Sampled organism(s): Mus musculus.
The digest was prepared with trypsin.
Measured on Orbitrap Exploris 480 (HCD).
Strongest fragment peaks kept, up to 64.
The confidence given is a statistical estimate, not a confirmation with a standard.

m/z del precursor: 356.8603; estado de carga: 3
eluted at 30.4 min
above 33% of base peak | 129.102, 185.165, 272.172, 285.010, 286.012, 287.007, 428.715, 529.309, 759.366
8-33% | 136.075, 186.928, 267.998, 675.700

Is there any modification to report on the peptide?
No reportable modification.

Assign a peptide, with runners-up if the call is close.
{"VLPDDKEPR": "high"}

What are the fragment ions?
185.165 = a2 | 272.172 = y2 | 428.715 = y7 2+ | 529.309 = y4 | 759.366 = y6

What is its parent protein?
Cytochrome P450 4F3 (Cyp4f3, Q99N16), residues 491 to 499; it is shared, with other genes numbering 2.